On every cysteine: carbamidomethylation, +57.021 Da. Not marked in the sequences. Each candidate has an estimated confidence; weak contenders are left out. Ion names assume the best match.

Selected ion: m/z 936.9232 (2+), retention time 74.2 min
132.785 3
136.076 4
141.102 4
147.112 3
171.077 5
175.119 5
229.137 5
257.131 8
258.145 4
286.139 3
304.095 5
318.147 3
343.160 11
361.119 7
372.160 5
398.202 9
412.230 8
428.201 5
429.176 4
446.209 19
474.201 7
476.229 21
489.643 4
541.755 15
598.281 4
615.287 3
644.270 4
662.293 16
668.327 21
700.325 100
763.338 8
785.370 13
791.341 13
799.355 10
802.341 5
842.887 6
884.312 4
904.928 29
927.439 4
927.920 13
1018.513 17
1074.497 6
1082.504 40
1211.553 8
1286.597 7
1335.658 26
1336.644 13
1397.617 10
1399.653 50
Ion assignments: y1 175.119 | y4 476.229 | y6 662.293 | y7 799.355 | y10 1082.504 | y10^2+ 541.755 | y11^2+ 615.287 | y12 1286.597 | y13 1399.653 | y13^2+ 700.325 | y15^2+ 785.370 | y16^2+ 842.887 | b3 304.095 | b4 361.119 | b5 474.201 | b7 644.270 | b8 791.341 | b11 1074.497 | b12 1211.553 | b14 1397.617 | a5 446.209 | prec-18^2+ 927.920 | int. P[Oxidation]G 171.077 | int. DGL 286.139 | int. P[Oxidation]GF 318.147
Sequences that fit:
#1 GMDGLP[Oxidation]GFP[Oxidation]GLHGEP[Oxidation]GMR - 65%
#2 GMDGLP[Oxidation]GFP[Oxidation]GLHGEPGM[Oxidation]R - 10%
Measured neutral mass: 1871.832 Da

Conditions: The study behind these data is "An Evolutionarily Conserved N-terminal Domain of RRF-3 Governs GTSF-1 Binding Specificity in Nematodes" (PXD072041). Species in the dataset: Caenorhabditis briggsae and Pristionchus pacificus. Proteins were digested with trypsin. Measured on Q Exactive Plus (HCD).